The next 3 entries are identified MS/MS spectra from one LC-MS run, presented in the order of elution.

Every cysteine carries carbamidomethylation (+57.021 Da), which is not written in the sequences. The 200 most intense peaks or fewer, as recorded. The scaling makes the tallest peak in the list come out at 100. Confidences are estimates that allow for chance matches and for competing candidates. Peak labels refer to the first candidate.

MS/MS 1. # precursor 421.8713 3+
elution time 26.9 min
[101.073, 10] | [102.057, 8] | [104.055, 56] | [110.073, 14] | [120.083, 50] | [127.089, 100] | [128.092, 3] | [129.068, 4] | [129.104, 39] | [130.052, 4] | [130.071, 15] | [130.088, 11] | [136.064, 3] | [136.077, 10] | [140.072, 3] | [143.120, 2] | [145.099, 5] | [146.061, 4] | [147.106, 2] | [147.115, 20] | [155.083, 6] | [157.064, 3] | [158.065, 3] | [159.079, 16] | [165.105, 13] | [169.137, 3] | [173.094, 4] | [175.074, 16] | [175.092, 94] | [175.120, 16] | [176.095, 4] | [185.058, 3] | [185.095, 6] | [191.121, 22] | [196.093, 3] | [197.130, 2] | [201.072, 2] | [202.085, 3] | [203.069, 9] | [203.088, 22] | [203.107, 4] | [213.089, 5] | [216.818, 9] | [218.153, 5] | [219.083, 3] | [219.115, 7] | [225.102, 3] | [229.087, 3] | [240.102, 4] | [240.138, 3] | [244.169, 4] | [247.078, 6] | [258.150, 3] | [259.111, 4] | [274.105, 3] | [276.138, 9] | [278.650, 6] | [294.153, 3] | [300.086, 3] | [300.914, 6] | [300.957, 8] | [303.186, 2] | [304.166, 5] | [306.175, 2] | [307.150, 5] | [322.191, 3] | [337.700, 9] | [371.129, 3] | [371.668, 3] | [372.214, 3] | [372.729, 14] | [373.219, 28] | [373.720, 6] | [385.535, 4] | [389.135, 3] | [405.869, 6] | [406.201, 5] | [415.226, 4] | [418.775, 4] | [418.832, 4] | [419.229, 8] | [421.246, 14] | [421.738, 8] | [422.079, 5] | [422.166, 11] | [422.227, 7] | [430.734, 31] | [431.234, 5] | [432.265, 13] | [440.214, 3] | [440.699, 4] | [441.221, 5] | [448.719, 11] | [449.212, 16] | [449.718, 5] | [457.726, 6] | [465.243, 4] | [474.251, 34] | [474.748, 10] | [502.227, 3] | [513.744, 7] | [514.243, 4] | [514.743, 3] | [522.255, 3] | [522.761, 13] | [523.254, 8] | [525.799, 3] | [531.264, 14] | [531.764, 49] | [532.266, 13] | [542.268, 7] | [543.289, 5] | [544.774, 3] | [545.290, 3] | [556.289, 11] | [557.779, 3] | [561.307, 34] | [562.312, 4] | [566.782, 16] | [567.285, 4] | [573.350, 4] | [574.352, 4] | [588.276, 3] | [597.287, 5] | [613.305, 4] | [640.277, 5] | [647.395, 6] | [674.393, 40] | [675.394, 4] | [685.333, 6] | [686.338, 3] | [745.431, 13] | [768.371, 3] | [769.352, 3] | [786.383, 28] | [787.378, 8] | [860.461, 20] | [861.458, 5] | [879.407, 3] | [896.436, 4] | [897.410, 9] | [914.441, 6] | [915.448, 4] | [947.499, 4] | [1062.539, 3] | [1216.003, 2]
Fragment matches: 147.12 [y1 +K], 218.15 [y2 +A], 419.23 [y4 +SN], 556.29 [y5 +H], 278.65 [y5²⁺], 685.33 [y6 +E], 786.38 [y7 +T], 914.44 [y8 +Q], 457.73 [y8²⁺], 531.26 [y9²⁺ +F], 566.78 [y10²⁺ +A], 203.09 [b2 +MA], 129.10 [y1-H2O], 130.09 [y1-NH3], 768.37 [y7-H2O], 769.35 [y7-NH3], 896.44 [y8-H2O], 897.41 [y8-NH3], 448.72 [y8-H2O²⁺], 449.21 [y8-NH3²⁺], 522.26 [y9-H2O²⁺], 557.78 [y10-H2O²⁺], 175.09 [a2], 101.07 [Q immonium], 102.06 [E immonium], 104.06 [M immonium], 110.07 [H immonium], 120.08 [F immonium], 176.10 [a2 13C], 449.72 [y8-NH3²⁺ 13C], 567.29 [y10²⁺ 13C], 686.34 [y6 13C], 915.45 [y8 13C]
Plausible peptides: {"MAFQTEHSNAK": "99%"}
Protein match: Phage major tail protein, TP901-1 family (BTBSAS_20276, A0A1D2KIC1); Neutral mass: 1262.592 Da; Order not shown by the fragments: S8-N9

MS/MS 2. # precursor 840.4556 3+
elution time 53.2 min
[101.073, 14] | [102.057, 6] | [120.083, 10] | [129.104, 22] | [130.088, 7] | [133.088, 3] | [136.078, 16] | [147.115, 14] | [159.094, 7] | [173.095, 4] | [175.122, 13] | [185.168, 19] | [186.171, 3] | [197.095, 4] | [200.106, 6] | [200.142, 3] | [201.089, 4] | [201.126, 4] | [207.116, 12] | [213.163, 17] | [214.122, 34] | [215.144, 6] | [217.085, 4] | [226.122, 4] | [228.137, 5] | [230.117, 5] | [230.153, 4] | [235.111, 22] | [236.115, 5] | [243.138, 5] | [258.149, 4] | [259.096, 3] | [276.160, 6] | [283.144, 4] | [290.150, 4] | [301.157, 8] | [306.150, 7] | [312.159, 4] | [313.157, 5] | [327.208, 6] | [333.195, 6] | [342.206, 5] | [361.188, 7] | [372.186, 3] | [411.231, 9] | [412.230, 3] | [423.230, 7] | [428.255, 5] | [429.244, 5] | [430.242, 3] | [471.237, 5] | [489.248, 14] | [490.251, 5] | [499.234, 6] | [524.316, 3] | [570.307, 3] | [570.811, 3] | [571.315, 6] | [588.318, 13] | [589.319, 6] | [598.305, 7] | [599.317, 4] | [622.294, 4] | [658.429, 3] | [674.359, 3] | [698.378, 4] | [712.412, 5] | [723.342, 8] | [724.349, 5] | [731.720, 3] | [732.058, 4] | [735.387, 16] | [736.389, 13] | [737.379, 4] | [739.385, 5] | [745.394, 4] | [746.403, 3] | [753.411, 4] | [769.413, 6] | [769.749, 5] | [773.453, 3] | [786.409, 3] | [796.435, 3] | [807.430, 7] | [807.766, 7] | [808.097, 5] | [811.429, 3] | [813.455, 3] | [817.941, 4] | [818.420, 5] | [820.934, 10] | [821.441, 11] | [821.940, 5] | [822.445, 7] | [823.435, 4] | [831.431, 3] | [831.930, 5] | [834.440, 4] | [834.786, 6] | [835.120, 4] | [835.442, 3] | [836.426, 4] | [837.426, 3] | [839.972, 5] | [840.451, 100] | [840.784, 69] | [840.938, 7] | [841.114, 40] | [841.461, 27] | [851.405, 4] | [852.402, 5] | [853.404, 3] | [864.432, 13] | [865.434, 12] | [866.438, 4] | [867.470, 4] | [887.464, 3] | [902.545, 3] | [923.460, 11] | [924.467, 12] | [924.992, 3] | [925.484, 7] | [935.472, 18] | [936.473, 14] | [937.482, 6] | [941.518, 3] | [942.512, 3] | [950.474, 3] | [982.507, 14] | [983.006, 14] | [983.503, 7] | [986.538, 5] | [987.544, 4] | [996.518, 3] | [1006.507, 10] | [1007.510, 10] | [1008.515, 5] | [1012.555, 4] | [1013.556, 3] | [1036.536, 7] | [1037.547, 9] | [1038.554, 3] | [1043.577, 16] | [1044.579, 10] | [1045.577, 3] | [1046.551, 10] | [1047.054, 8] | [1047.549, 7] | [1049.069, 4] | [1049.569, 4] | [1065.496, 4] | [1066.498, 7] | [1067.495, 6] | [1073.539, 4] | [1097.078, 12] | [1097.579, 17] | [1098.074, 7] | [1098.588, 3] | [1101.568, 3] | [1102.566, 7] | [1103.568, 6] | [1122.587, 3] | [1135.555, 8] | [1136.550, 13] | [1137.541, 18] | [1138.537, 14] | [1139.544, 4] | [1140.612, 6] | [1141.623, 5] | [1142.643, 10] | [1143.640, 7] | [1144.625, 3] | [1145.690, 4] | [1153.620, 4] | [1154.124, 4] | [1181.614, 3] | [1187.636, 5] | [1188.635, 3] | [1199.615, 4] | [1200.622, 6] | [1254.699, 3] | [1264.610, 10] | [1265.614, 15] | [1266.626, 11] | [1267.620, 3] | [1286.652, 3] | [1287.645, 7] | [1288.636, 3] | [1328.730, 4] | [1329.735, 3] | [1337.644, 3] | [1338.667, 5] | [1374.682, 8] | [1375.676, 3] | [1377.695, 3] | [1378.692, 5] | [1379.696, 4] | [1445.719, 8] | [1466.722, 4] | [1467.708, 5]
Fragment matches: 147.12 [y1 +K], 276.16 [y2 +E], 423.23 [y3 +F], 1145.69 [y10], 817.94 [y14²⁺], 867.47 [y15²⁺ +V], 924.99 [y16²⁺ +D], 982.51 [y17²⁺ +D], 1046.55 [y18²⁺ +K], 1097.08 [y19²⁺ +T], 731.72 [y19³⁺], 1153.62 [y20²⁺ +I], 769.41 [y20³⁺], 807.43 [y21³⁺ +N], 214.12 [b2 +VN], 327.21 [b3 +I], 428.26 [b4 +T], 786.41 [b7 +KDD], 1101.57 [b10 +VES], 1374.68 [b12 +SW], 1049.07 [b19²⁺], 129.10 [y1-H2O], 130.09 [y1-NH3], 258.15 [y2-H2O], 1037.55 [y18-H2O²⁺], 1144.63 [y20-H2O²⁺], 197.10 [b2-NH3], 411.23 [b4-NH3], 996.52 [b9-H2O], 834.79 [prec-NH3³⁺], 840.45 [prec³⁺], 102.06 [E immonium], 120.08 [F immonium], 159.09 [W immonium], 412.23 [b4-NH3 13C], 732.06 [y19³⁺ 13C], 769.75 [y20³⁺ 13C], 807.77 [y21³⁺ 13C], 808.10 [y21³⁺ 13C2], 835.12 [prec-NH3³⁺ 13C], 840.78 [prec³⁺ 13C], 841.11 [prec³⁺ 13C2], 983.01 [y17²⁺ 13C], 983.50 [y17²⁺ 13C2], 1047.05 [y18²⁺ 13C], 1047.55 [y18²⁺ 13C2], 1049.57 [b19²⁺ 13C], 1097.58 [y19²⁺ 13C], 1098.07 [y19²⁺ 13C2], 1154.12 [y20²⁺ 13C], 1375.68 [b12 13C]
Plausible peptides: {"VNITKDDVESSWSGVRPLIFEK": "90%"}
Neutral mass: 2518.345 Da; Order not shown by the fragments: E9-S10, S11-W12, S13-I19
Another precursor seems to contribute: LKNENLTQAQIEEAAEFVQADR [z=3] - 175.12 [y1], 290.15 [y2], 361.19 [y3], 489.25 [y4], 588.32 [y5], 712.41 [b6], 735.39 [y6], 813.46 [b7], 864.43 [y7], 935.47 [y8], 941.52 [b8], 1006.51 [y9], 1012.56 [b9], 1135.56 [y10], 1140.61 [b10]

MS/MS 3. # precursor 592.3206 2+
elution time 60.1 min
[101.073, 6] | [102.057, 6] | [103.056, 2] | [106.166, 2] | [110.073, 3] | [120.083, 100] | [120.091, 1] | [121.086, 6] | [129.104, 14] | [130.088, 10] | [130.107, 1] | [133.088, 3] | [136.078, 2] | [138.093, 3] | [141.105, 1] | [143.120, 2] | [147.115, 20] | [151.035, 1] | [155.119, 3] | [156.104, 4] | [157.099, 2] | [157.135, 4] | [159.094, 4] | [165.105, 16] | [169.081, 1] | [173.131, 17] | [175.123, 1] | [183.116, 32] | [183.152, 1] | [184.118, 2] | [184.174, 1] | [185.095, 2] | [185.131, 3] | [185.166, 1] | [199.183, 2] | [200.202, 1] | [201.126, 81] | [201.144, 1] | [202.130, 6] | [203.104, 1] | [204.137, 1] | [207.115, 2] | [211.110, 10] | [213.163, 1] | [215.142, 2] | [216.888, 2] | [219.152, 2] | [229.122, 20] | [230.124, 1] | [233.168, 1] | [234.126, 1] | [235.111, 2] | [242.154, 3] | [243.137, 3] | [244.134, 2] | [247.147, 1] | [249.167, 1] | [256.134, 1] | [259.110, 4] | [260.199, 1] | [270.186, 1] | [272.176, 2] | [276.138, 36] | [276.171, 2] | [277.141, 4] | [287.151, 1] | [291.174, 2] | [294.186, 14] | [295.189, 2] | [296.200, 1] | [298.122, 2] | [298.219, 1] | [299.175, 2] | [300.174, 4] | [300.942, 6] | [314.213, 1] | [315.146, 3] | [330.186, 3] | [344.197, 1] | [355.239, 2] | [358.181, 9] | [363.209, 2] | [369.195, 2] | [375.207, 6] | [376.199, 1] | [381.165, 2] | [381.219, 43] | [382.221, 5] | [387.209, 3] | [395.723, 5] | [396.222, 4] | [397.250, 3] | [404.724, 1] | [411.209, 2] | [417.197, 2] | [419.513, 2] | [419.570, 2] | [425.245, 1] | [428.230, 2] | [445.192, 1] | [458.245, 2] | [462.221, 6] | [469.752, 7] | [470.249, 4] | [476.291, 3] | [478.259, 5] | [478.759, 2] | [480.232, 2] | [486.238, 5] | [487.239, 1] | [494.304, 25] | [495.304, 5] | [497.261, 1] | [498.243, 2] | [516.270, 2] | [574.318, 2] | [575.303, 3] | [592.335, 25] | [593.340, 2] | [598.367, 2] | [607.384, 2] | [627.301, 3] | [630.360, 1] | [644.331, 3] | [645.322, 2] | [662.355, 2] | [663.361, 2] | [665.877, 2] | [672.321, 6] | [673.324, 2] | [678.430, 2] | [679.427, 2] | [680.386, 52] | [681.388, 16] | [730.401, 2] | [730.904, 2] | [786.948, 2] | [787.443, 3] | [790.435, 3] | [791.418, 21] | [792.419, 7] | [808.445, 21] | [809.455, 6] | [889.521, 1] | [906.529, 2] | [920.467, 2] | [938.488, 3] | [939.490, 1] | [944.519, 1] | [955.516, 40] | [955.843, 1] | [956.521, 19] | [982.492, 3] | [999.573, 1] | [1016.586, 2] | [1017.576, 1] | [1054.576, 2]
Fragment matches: 147.12 [y1 +K], 294.19 [y2 +F], 381.22 [y3 +S], 494.30 [y4 +L], 680.39 [y5 +W], 808.45 [y6 +Q], 404.72 [y6²⁺], 955.52 [y7 +F], 478.26 [y7²⁺], 229.12 [b2 +EV], 129.10 [y1-H2O], 130.09 [y1-NH3], 363.21 [y3-H2O], 476.29 [y4-H2O], 790.44 [y6-H2O], 791.42 [y6-NH3], 395.72 [y6-H2O²⁺], 938.49 [y7-NH3], 469.75 [y7-NH3²⁺], 211.11 [b2-H2O], 358.18 [b3-H2O], 486.24 [b4-H2O], 672.32 [b5-H2O], 102.06 [a1], 201.13 [a2], 207.12 [SF-CO internal], 219.15 [VF-CO internal], 235.11 [SF internal], 247.15 [VF internal], 276.14 [FQ internal], 300.17 [WL internal], 369.20 [WLS-H2O internal], 375.21 [VFQ internal], 387.21 [WLS internal], 462.22 [FQW internal], 575.30 [FQWL internal], 101.07 [Q immonium], 120.08 [F immonium], 159.09 [W immonium], 121.09 [F immonium 13C], 130.11 [y1-H2O 13C], 202.13 [a2 13C], 230.12 [b2 13C], 277.14 [FQ internal 13C], 295.19 [y2 13C], 382.22 [y3 13C], 396.22 [y6-H2O²⁺ 13C], 470.25 [y7-NH3²⁺ 13C], 478.76 [y7²⁺ 13C], 487.24 [b4-H2O 13C], 495.30 [y4 13C], 673.32 [b5-H2O 13C], 681.39 [y5 13C], 792.42 [y6-NH3 13C], 809.46 [y6 13C], 939.49 [y7-NH3 13C], 956.52 [y7 13C]
Plausible peptides: {"EVFQWLSFK": "99%"}
Neutral mass: 1182.627 Da; Order not shown by the fragments: E1-V2

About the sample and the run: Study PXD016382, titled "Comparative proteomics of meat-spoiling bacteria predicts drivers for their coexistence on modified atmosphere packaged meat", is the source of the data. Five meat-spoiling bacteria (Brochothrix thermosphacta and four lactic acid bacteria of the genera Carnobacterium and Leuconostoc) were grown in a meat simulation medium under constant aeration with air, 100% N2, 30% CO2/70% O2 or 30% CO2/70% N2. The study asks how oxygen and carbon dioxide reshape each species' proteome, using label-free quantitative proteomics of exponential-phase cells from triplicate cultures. Sample conditions: material: bacterial cells; medium: meat simulation medium; time: exponential growth phase. Proteins were proteolysed with trypsin. MS instrument: Q Exactive HF-X | fragmentation: HCD.